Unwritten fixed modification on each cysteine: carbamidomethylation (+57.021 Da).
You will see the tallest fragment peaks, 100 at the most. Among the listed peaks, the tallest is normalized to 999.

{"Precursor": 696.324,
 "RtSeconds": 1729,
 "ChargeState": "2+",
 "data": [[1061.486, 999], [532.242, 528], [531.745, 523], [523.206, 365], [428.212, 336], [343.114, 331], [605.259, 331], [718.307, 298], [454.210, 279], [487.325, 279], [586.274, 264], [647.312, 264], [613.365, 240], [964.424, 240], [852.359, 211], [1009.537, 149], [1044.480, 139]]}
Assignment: TTQPLCENCLR (prob. 0.60)
Explained peaks: 428.212 [b4], 586.274 [y9-H2O++], 964.424 [y7], 1044.480 [y8-NH3], 1061.486 [y8]

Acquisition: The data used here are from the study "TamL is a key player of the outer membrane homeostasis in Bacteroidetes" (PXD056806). Taxonomy: Flavobacterium johnsoniae. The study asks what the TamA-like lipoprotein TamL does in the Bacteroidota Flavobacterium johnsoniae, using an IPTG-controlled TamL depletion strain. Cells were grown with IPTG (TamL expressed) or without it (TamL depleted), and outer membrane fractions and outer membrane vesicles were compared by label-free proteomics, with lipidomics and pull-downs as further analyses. Proteolysis was carried out with trypsin. The instrument used was timsTOF Pro.